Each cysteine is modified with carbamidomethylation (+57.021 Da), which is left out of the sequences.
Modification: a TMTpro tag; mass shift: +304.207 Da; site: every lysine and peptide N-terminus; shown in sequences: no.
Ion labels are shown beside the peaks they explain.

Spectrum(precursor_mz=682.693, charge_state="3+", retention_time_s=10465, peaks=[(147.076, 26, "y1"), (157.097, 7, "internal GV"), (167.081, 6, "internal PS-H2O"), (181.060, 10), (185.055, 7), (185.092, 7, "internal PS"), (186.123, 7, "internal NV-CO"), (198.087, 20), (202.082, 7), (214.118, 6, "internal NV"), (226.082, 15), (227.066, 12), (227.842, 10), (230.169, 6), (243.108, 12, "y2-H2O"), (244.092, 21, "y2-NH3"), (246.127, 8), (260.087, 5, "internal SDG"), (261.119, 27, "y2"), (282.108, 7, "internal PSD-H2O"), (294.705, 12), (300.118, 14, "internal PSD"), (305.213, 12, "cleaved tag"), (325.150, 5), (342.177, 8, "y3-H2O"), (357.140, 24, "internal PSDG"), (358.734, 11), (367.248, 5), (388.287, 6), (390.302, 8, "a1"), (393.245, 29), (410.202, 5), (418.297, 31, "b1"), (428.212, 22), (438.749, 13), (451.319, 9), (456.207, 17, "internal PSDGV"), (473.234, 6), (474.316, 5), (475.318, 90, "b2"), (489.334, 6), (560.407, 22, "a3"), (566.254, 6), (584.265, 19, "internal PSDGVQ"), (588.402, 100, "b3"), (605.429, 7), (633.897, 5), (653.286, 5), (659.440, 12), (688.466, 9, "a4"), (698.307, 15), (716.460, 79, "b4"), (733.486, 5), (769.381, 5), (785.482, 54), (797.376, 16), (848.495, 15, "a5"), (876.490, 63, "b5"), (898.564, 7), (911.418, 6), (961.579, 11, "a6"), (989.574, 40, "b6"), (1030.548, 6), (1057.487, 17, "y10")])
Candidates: {"LGLQCLPSDGVQNVNQ": "99%"}
Formula: C80[13C]7H145N23[15N]2O29S | Bonds covered: 8 of 15 | Source protein: Reduced folate transporter (SLC19A1, P41440) | Neutral mass: 2045.057 Da | Order not shown by the fragments: P7-V14

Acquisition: The sample derives from Homo sapiens. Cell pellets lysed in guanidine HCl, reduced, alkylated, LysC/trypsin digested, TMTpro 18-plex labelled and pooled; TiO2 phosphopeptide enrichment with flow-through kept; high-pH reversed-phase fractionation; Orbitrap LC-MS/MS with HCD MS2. Recorded for this sample: method: TMTpro 18-plex, Orbitrap HCD MS2. The digesting enzyme was trypsin. Peptide fragmentation: HCD.